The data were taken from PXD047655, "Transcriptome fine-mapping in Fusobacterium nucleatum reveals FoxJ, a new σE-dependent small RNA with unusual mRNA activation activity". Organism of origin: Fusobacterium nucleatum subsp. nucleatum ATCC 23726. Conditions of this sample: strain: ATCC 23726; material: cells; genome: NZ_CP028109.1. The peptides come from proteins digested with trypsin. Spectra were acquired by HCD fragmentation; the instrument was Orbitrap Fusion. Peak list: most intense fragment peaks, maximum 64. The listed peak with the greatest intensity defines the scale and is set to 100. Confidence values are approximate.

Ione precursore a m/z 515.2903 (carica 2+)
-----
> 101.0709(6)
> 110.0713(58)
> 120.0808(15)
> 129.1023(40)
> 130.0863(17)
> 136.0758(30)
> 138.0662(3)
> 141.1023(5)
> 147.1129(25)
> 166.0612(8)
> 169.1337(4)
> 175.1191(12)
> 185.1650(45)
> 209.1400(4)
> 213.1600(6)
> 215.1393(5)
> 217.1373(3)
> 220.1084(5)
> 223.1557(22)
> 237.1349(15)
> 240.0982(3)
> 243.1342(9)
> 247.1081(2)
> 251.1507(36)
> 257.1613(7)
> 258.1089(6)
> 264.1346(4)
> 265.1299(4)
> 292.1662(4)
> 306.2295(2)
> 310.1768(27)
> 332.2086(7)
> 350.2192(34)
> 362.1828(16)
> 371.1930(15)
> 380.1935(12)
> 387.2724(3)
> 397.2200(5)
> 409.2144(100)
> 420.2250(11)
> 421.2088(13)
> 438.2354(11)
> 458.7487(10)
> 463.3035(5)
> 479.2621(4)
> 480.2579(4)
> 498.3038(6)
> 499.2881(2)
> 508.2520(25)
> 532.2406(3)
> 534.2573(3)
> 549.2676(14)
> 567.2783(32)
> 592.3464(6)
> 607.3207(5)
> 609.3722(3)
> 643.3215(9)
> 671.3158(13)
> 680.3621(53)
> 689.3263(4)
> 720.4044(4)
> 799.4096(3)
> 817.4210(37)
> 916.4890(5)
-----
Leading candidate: IVHLEQYK
Est. probability: 99%
Modifications: none | Calculated mass: 1028.5655 Da | Error: +0.5 ppm | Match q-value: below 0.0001 | From protein: ABC transporter, ATP-binding protein (HMPREF0397_0119, D5RA84) | Position in protein: 124-131 | Order not fixed by the main ion series: none
Peaks accounted for: Imm-Q 101.0709 | Imm-H 110.0713 | y1-H2O 129.1023 | y1-NH3 130.0863 | Imm-Y 136.0758 | y1 147.1129 | a2 185.1650 | int VH-CO 209.1400 | b2 213.1600 | int LE-CO 215.1393 | int HL-CO 223.1557 | int VH 237.1349 | int EQ-H2O 240.0982 | int LE 243.1342 | int HL 251.1507 | int EQ 258.1089 | y2-H2O 292.1662 | y2 310.1768 | b3-H2O 332.2086 | b3 350.2192 | int HLE-H2O 362.1828 | int LEQ 371.1930 | int HLE 380.1935 | y6(2+) 409.2144 | y3-H2O 420.2250 | y3-NH3 421.2088 | y3 438.2354 | y7(2+) 458.7487 | b4 463.3035 | int VHLE 479.2621 | int HLEQ 508.2520 | int LEQY 534.2573 | y4-H2O 549.2676 | y4 567.2783 | b5 592.3464 | y5 680.3621 | b6 720.4044 | y6-H2O 799.4096 | y6 817.4210 | y7 916.4890